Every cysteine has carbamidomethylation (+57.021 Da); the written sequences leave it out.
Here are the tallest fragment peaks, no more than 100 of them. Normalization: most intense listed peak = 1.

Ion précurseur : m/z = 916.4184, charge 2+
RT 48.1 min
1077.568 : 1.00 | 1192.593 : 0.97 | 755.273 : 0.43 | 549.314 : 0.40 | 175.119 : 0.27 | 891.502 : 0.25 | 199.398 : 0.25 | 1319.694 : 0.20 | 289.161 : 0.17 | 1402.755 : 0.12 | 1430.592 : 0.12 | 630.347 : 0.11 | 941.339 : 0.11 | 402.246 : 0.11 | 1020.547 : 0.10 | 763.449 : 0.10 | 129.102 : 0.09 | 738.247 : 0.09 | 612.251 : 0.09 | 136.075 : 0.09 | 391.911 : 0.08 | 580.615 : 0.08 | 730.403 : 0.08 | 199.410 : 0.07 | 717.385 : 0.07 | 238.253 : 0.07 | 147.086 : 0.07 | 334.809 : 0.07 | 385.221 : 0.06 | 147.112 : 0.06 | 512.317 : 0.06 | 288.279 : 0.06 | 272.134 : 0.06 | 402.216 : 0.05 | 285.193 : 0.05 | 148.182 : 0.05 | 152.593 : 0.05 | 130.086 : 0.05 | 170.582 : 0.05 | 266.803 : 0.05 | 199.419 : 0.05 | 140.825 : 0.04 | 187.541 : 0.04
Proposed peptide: (pyro)-QNYNHDGEQTIFINR
P(correct): 0.99
Mods: cyclisation to pyroglutamate on the N-terminus | Calculated mass: 1830.8285 Da | Matched intensity: 67% | Cleavages seen: 9 of 14 | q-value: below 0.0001 | Measured neutral mass: 1830.822 Da
Annotated peaks:
136.075	Imm-Y
175.119	y1+
272.134	y2-NH3+
289.161	y2+
385.221	y3-NH3+
402.246	y3+
549.314	y4+
738.247	b6-NH3+
755.273	b6+
763.449	y6+
891.502	y7+
941.339	b8+
1020.547	y8+
1077.568	y9+
1192.593	y10+
1430.592	b12+

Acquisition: Sample: Schistosoma mansoni. Cleaved with trypsin. Measured on Q Exactive HF.